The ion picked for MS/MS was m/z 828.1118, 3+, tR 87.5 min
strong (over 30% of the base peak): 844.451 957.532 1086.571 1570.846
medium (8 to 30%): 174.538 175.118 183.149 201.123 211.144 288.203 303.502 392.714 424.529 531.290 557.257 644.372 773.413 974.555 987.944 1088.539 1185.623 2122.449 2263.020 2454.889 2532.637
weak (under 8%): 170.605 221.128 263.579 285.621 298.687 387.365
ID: TFGNPASIIDAPLVEIAEINEIR, probability 0.90
Modifications: none
Chemical formula: C111H180N28O36
Monoisotopic mass: 2481.3115 Da
Error: +0.8 ppm
Backbone bonds with an ion: 8 of 22
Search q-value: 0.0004
Residues whose order the peaks leave open: T1-V14, N20-E21
Interpreted peaks: 175.118 (y1 +R); 288.203 (y2 +I); 531.290 (y4 +NE); 644.372 (y5 +I); 773.413 (y6 +E); 844.451 (y7 +A); 957.532 (y8 +I); 1086.571 (y9 +E); 221.128 (a2); 183.149 (internal PL-CO); 201.123 (internal SI); 211.144 (internal PL)

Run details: Material from Schistosoma mansoni was analysed. The sample: material: esophageal fragment; time: adult, 45 days after mouse infection. Cleavage enzyme: trypsin.